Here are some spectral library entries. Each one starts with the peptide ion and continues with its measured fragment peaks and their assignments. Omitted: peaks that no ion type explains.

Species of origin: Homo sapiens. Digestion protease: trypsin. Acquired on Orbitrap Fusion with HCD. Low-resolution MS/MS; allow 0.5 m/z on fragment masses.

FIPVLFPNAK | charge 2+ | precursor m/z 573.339
129.23 9 y1-H2O
147.11 11 y1
218.20 5 y2
233.24 62 a2
261.27 13 b2
332.24 5 y3
411.35 4 y4-H2O
412.34 9 y4-NH3
429.33 93 y4
430.31 20 y4+i
443.50 77 y8^2
457.35 9 b4
558.34 4 y5-H2O
576.35 41 y5
577.35 12 y5+i
689.48 100 y6
690.47 36 y6+i
788.54 31 y7
789.56 14 y7+i
796.45 5 b7-H2O
885.60 57 y8
886.57 30 y8+i
910.56 13 b8-H2O
Certainty: secure

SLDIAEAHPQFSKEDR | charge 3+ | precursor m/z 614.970
110.22 5 imm H
173.13 79 a2
175.14 11 y1
201.15 29 b2
272.22 4 y2-H2O
290.17 6 y2
316.19 25 b3
429.19 4 b4
500.39 4 b5
503.81 11 y8^2
547.32 4 y4
572.52 13 y9^2
607.89 7 y10^2
634.39 6 y5
672.54 14 y11^2
708.12 62 y12^2
713.06 5 b13^2
764.63 33 y13^2
822.23 100 y14^2
909.52 4 y7
1006.60 59 y8
1007.58 29 y8+i
Certainty: secure